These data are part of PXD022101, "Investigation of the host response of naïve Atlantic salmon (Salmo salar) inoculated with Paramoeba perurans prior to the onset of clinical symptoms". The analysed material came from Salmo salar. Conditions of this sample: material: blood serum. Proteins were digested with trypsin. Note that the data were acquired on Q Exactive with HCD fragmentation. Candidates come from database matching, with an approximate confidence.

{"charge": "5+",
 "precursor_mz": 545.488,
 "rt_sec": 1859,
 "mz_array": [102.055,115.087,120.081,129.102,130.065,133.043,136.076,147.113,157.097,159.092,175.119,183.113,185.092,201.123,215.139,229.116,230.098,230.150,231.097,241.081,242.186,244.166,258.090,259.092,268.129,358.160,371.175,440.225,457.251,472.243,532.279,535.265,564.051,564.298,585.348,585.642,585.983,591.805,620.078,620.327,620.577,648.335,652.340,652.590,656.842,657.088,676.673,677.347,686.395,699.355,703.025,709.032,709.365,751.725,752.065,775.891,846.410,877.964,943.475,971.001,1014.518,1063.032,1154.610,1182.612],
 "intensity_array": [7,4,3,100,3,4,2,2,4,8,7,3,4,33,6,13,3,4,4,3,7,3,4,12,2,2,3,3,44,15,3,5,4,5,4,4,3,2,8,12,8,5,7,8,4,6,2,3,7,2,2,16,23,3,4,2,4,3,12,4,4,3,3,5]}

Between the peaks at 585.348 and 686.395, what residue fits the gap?
The gap is 101.047, which matches threonine (T), residue mass 101.048.

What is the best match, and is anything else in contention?
VEEIKPSWTARPIC(+57.02)LPC(+57.02)TKPANR
Probability correct: 0.99

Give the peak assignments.
- 102.055: imm E
- 133.043: imm C(cam)
- 157.097: PS-CO internal
- 159.092: imm W
- 175.119: y1
- 185.092: PS internal
- 201.123: a2
- 229.116: b2
- 230.150: TK internal
- 231.097: EE-CO internal
- 241.081: EE-H2O internal
- 242.186: IK internal
- 258.090: PC(+57.02) internal
- 259.092: EE internal
- 358.160: b3
- 371.175: PIC(+57.02) internal
- 440.225: y4-NH3
- 457.251: y4
- 472.243: y8++
- 585.348: y5
- 585.642: y15+++
- 676.673: y17+++
- 686.395: y6
- 699.355: PSWTAR internal
- 709.032: y18+++
- 709.365: y18+++ isotope
- 751.725: y19+++
- 752.065: y19+++ isotope
- 877.964: y15++
- 943.475: y8
- 971.001: y16++
- 1014.518: y17++
- 1063.032: y18++
- 1182.612: b20++

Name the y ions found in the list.
y1, y4, y5, y6, y8, y15, y16, y17, y18 and y19.

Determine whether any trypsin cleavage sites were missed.
None were missed.

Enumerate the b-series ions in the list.
b2, b3 and b20.

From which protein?
C3/C5 convertase (si:ch1073-280e3.1, A0A1S3NRD5), residues 622 to 644.